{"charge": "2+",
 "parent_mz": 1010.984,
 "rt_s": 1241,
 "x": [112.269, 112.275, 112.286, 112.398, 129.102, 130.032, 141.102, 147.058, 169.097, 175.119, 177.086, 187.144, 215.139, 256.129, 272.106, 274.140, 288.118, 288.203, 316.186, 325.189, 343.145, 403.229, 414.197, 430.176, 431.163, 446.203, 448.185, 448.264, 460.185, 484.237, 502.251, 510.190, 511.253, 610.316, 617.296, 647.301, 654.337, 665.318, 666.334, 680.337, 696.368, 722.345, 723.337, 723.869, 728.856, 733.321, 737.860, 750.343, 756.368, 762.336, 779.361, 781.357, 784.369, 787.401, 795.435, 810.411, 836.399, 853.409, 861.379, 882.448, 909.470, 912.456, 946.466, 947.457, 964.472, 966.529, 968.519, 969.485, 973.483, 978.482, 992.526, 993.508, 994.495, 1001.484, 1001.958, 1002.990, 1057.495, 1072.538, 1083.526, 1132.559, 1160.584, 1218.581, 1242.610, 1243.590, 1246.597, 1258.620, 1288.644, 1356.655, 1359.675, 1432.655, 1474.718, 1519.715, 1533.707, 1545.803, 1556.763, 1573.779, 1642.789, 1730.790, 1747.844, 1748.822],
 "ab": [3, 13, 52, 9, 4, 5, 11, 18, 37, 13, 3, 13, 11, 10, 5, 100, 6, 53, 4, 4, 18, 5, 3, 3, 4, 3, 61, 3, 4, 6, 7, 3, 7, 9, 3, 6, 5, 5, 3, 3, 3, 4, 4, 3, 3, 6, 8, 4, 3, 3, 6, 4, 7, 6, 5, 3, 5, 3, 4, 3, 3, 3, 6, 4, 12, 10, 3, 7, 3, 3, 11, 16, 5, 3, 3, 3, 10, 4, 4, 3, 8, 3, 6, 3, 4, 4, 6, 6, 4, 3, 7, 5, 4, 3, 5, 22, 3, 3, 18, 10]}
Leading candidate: TLTGEYNGKPVQGEVC[Propionamide]PAS
Estimated probability: 0.90
Modified residues: propionamide on C16
Monoisotopic mass: 2019.9572 Da
Explained intensity: 56%
Cleavages seen: 12 of 18
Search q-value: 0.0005
Source protein: Cytochrome-c peroxidase (Amuc_1091, B2UR32)
Protein positions: 441-459
Taxon: Akkermansia muciniphila
Measured neutral mass: 2019.953 Da
Order not fixed by the main ion series: T1-L2, G4-E5, G8-K9, P10-V11, G13-E14, A18-S19
Identified fragments:
274.14,y3
448.19,y4
169.10,PA internal
1573.78,b15
1747.84,b16
343.15,C[Propionamide]PA internal
187.14,a2
964.47,b9
215.14,b2
141.10,PA-28 internal
1057.50,y10
256.13,y3-18
610.32,PVQGEV internal
1160.58,b11
737.86,b14^2
511.25,PVQGE internal
1474.72,b14
502.25,b5
647.30,b6-18
733.32,y7
288.12,TGE internal
1288.64,b12
1242.61,y12
946.47,b9-18
484.24,b5-18
787.40,b15^2
779.36,b7
1356.66,y13
272.11,C[Propionamide]P internal
1556.76,b15-17
665.32,b6
1519.72,y14
861.38,y8
316.19,b3
947.46,b9-17
460.19,GEVC[Propionamide] internal
325.19,PVQ internal
430.18,y4-18
1730.79,b16-17
762.34,b7-17
414.20,VQGE internal
728.86,b14-18^2
177.09,y2

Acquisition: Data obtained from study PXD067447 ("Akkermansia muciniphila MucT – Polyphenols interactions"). Species of origin: Akkermansia muciniphila ATCC BAA-835. The sample: strain: MucT (ATCC BAA-835); material: cells; medium: basal medium; treatment: vehicle control; time: 21 h. Cleavage enzyme: trypsin. The instrument in this experiment was Orbitrap Exploris 480; ions were fragmented by HCD.